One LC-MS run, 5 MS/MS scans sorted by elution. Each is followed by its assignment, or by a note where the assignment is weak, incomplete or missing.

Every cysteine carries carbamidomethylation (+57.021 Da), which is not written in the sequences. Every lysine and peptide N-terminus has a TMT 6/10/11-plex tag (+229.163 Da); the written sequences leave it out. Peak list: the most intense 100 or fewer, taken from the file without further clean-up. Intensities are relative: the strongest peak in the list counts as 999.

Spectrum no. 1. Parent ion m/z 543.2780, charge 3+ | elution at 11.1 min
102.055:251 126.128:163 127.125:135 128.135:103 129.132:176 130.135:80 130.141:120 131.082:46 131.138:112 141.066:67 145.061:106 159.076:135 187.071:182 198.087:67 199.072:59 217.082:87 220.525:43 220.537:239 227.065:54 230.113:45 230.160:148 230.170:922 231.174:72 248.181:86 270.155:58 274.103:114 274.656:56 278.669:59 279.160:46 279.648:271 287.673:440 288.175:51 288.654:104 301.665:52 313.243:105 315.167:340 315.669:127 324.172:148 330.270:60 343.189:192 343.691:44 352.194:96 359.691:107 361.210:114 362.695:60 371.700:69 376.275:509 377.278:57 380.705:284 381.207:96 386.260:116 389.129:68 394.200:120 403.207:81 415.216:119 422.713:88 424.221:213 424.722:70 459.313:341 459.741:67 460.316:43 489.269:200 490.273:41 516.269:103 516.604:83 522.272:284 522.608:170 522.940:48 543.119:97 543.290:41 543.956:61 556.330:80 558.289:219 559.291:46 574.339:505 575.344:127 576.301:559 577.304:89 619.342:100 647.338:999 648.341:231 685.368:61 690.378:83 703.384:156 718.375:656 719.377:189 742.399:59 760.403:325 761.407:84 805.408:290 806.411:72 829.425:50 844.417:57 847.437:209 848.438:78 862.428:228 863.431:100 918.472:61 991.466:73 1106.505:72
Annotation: 376.275 = y1 +K | 361.210 = b1 +M | 489.269 = b2 +Q | 576.301 = b3 +S | 647.338 = b4 +A | 718.375 = b5 +A | 805.408 = b6 +S | 862.428 = b7 +G | 991.466 = b8 +E | 459.313 = y2-CH4SO | 619.342 = y3-H2O | 403.207 = y5-H2O²⁺ | 558.289 = b3-H2O | 844.417 = b7-H2O | 690.378 = a5 | 230.113 = internal SAA | 274.103 = internal SGE | 102.055 = imm. E | 230.170 = intact tag | 126.128 = tag reporter | 127.125 = tag reporter | 128.135 = tag reporter | 129.132 = tag reporter | 130.135 = tag reporter | 130.141 = tag reporter | 131.138 = tag reporter | 231.174 = intact tag isotope | 377.278 = y1 isotope | 460.316 = y2-CH4SO isotope | 490.273 = b2 isotope | 559.291 = b3-H2O isotope | 577.304 = b3 isotope | 648.341 = b4 isotope | 719.377 = b5 isotope | 806.411 = b6 isotope | 863.431 = b7 isotope
Best match: MQSAASGENM[+15.9949]K
ID confidence: 0.99
Competing matches: none in contention
Mods: oxidation on M10
Share of listed intensity explained: 50%
Precursor neutral mass: 1626.812 Da

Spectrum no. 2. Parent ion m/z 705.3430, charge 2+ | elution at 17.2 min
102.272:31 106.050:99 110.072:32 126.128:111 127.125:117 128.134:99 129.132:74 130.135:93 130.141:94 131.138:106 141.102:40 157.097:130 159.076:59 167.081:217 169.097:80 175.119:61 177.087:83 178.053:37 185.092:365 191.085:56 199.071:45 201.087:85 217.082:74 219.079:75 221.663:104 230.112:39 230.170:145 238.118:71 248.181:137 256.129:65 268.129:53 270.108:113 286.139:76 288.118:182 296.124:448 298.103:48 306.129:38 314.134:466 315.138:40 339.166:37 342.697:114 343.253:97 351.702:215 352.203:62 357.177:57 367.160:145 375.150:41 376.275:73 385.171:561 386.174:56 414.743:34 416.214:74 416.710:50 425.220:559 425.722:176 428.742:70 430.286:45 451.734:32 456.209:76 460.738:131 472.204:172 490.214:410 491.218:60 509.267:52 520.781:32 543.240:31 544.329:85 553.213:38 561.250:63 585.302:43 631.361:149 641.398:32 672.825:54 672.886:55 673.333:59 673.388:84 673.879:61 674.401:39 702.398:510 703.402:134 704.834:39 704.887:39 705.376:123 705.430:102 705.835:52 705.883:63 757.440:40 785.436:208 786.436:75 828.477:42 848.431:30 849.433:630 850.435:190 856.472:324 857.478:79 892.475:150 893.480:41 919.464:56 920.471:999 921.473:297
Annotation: 106.050 = y1 +S | 177.087 = y2 +A | 306.129 = y3 +E | 490.214 = y5 +PS | 561.250 = y6 +A | 343.253 = b1 +I | 430.286 = b2 +S | 544.329 = b3 +N | 631.361 = b4 +S | 702.398 = b5 +A | 849.433 = b6 +M[+15.9949] | 920.471 = b7 +A | 159.076 = y2-H2O | 288.118 = y3-H2O | 375.150 = y4-H2O | 472.204 = y5-H2O | 543.240 = y6-H2O | 785.436 = b6-CH4SO | 856.472 = b7-CH4SO | 674.401 = a5 | 892.475 = a7 | 238.118 = internal APS-H2O | 256.129 = internal APS | 296.124 = internal PSE-H2O | 314.134 = internal PSE | 385.171 = internal APSE | 230.170 = intact tag | 126.128 = tag reporter | 127.125 = tag reporter | 128.134 = tag reporter | 129.132 = tag reporter | 130.135 = tag reporter | 130.141 = tag reporter | 131.138 = tag reporter | 315.138 = internal PSE isotope | 386.174 = internal APSE isotope | 491.218 = y5 isotope | 703.402 = b5 isotope | 786.436 = b6-CH4SO isotope | 850.435 = b6 isotope | 857.478 = b7-CH4SO isotope | 893.480 = a7 isotope | 921.473 = b7 isotope
Best match: ISNSAM[+15.9949]APSEAS
ID confidence: 0.99
Competing matches: none in contention
Mods: oxidation on M6
Share of listed intensity explained: 62%
Precursor neutral mass: 1408.671 Da

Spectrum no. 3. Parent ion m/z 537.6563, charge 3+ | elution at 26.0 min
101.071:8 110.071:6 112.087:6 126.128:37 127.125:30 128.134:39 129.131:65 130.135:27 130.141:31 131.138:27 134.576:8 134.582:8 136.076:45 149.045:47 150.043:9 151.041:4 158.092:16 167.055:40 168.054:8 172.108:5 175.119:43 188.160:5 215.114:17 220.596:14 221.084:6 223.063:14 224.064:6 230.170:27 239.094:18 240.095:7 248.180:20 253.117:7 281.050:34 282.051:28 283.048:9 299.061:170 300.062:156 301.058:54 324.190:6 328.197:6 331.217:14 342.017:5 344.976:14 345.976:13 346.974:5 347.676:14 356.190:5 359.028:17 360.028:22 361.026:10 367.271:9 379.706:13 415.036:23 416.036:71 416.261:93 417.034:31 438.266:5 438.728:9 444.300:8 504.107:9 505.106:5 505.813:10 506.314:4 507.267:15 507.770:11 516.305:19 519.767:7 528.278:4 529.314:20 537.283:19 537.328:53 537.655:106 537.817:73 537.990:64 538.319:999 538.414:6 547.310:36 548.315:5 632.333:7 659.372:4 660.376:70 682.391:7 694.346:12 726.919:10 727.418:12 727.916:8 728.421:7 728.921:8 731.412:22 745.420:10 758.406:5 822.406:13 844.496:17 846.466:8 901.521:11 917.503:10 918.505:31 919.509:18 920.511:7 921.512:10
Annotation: 367.271 = y2²⁺ +KK | 537.655 = prec³⁺ | 136.076 = imm. Y | 230.170 = intact tag | 126.128 = tag reporter | 127.125 = tag reporter | 128.134 = tag reporter | 129.131 = tag reporter | 130.135 = tag reporter | 130.141 = tag reporter | 131.138 = tag reporter | 537.990 = prec³⁺ isotope
Best match: YCIPDKK
ID confidence: 0.80
Competing matches: none of these, probability 0.20
Precursor neutral mass: 1609.947 Da
Probably co-isolated: TITDALGR [z=2] - 175.119 = y1 | 416.261 = y4 | 444.300 = b2 | 632.333 = y6 | 660.376 = b4 | 731.412 = b5 | 745.420 = y7 | 844.496 = b6 | 901.521 = b7

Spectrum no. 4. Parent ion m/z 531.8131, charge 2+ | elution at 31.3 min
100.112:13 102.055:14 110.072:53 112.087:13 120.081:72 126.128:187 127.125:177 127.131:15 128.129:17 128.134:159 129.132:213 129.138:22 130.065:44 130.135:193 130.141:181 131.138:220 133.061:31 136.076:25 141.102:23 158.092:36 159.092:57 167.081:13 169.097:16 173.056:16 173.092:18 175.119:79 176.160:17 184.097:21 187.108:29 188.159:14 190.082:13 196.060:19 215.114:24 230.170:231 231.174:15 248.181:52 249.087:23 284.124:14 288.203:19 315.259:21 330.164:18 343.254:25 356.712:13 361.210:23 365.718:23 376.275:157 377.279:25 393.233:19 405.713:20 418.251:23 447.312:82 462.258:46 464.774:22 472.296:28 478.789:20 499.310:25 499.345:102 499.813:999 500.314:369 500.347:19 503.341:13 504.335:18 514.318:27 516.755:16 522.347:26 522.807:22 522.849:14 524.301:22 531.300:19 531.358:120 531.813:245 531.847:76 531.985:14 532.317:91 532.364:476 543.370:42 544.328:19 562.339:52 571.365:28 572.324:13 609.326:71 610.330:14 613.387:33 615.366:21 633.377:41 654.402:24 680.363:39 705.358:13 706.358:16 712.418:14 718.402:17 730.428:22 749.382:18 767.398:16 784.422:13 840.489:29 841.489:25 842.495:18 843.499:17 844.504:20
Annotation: 175.119 = y1 +R | 343.254 = b1 +L | 472.296 = b2 +E | 571.365 = b3 +V | 718.402 = b4 +M[+15.9949] | 158.092 = y1-NH3 | 215.114 = y2-NH3 | 654.402 = b4-CH4SO | 315.259 = a1 | 543.370 = a3 | 499.813 = prec-CH4SO²⁺ | 522.807 = prec-H2O²⁺ | 531.813 = prec²⁺ | 102.055 = imm. E | 112.087 = imm. R-NH3 | 230.170 = intact tag | 126.128 = tag reporter | 127.125 = tag reporter | 127.131 = tag reporter | 128.129 = tag reporter | 128.134 = tag reporter | 129.132 = tag reporter | 129.138 = tag reporter | 130.135 = tag reporter | 130.141 = tag reporter | 131.138 = tag reporter | 231.174 = intact tag isotope | 500.314 = prec-CH4SO²⁺ isotope | 532.317 = prec²⁺ isotope
Best match: LEVM[+15.9949]LGR
ID confidence: 0.90
Competing matches: none in contention
Mods: oxidation on M4
Share of listed intensity explained: 59%
Precursor neutral mass: 1061.612 Da

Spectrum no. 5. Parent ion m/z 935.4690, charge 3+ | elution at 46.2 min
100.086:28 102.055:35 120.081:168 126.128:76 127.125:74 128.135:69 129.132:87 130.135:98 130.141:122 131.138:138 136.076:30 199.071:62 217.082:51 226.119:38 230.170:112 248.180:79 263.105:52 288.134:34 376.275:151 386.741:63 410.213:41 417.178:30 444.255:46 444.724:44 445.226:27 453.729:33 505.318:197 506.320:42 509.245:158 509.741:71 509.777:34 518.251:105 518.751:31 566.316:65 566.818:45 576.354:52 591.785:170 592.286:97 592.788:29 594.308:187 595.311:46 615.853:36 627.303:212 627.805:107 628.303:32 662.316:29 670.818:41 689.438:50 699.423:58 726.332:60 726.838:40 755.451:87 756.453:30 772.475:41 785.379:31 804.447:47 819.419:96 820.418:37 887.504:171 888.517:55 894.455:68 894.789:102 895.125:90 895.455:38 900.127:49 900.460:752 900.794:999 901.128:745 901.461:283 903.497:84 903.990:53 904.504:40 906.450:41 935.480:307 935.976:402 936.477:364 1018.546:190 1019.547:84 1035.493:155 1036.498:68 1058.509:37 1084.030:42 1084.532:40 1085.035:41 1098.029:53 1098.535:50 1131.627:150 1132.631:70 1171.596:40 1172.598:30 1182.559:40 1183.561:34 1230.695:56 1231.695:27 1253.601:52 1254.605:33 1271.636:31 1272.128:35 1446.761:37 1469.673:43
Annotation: 1058.509 = y9 | 1171.596 = y10 +I | 804.447 = b5 | 903.497 = b6 +V | 102.055 = imm. E | 120.081 = imm. F | 230.170 = intact tag | 126.128 = tag reporter | 127.125 = tag reporter | 128.135 = tag reporter | 129.132 = tag reporter | 130.135 = tag reporter | 130.141 = tag reporter | 131.138 = tag reporter | 904.504 = b6 isotope | 1172.598 = y10 isotope
Best match: AFLNEVNQM[+15.9949]NQVIEELDRPTQA
ID confidence: 0.90
Competing matches: none in contention
Mods: oxidation on M9
Share of listed intensity explained: 12%
Precursor neutral mass: 2803.385 Da

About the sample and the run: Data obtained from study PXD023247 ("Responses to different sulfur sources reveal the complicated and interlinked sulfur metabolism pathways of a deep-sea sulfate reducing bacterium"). Sample organism: Oceanidesulfovibrio marinus. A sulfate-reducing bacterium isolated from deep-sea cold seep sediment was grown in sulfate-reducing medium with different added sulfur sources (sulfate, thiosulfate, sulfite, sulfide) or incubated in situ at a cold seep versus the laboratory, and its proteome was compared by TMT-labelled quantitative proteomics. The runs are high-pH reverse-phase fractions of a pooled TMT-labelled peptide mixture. Experimental condition: run type: fraction series; strain: CS1; material: cells. enzyme=trypsin. Spectra were acquired by HCD fragmentation; the instrument was Q Exactive Plus.